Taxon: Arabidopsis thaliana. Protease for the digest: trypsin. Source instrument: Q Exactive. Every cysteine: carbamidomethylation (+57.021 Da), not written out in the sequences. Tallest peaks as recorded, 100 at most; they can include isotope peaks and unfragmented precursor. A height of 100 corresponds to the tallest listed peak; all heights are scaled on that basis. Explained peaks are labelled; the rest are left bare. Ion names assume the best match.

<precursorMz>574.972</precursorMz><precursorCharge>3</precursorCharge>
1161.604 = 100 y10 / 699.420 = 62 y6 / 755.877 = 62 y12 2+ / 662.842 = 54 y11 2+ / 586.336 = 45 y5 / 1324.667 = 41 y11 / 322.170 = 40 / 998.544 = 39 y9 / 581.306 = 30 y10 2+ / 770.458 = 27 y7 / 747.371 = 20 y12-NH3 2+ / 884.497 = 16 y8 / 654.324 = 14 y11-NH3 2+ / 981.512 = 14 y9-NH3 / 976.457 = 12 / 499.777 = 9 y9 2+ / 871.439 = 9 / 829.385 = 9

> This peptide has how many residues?
14 residues long.

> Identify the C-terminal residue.
That is lysine (K).

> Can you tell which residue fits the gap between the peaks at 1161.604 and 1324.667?
A difference of 163.063 is observed; it matches tyrosine (Y), residue mass 163.063.

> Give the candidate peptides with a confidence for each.
LVWYYNNALGRPEK, almost certain